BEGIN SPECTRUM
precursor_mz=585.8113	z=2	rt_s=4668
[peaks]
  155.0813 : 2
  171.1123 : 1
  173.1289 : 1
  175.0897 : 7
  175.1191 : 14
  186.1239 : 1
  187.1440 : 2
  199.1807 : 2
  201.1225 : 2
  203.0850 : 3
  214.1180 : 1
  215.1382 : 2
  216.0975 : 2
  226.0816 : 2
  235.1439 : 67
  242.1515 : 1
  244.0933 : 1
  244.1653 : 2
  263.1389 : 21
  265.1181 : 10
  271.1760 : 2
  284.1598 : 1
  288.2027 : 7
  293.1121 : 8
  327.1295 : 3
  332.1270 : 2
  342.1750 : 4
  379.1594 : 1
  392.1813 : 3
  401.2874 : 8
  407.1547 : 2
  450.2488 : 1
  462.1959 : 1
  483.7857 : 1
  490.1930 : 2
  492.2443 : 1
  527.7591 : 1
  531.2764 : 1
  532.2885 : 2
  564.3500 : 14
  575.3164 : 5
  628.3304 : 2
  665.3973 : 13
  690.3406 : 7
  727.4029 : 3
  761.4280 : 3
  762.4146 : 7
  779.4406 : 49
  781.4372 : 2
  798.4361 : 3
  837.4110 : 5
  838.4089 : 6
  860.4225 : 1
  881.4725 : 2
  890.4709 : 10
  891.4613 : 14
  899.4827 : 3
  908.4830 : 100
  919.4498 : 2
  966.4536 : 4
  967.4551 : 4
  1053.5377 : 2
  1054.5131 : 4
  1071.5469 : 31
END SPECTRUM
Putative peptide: VYENTYLIR
Confidence: 0.99
Modified residues: none
Formula: C54H83N13O16
Calculated monoisotopic mass: 1169.6081 Da
Explained intensity: 81%
Bonds covered: 8 of 8
From protein: Probable inorganic carbon transporter subunit DabA (dabA, O67026)
Location: 110-118
Measured neutral mass: 1169.608 Da
Annotated peaks: y1 at 175.12 | y2 at 288.20 | y3 at 401.29 | y4 at 564.35 | y5 at 665.40 | y6 at 779.44 | y7 at 908.48 | y8 at 1071.55 | b2 at 263.14 | b3 at 392.18 | y2-NH3 at 271.18 | y6-H2O at 761.43 | y6-NH3 at 762.41 | y7-H2O at 890.47 | y7-NH3 at 891.46 | y8-H2O at 1053.54 | y8-NH3 at 1054.51 | y8-NH3++ at 527.76 | a2 at 235.14 | int(NT) at 216.10 | int(EN-H2O) at 226.08 | int(EN) at 244.09 | int(TY) at 265.12 | int(YE) at 293.11 | int(NTY) at 379.16 | int(YEN) at 407.15 | int(NTYL) at 492.24

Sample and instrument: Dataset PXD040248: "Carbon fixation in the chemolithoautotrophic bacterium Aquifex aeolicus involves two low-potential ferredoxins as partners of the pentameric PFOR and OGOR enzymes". Organism: Aquifex aeolicus. Experimental condition: strain: VF5; material: cells; medium: SME mineral medium with thiosulfate under H2/CO2; time: late exponential phase; extract: total protein extract (5% SDS), S-Trap digestion. Proteins were digested with trypsin. The instrument in this experiment was Q Exactive; ions were fragmented by HCD.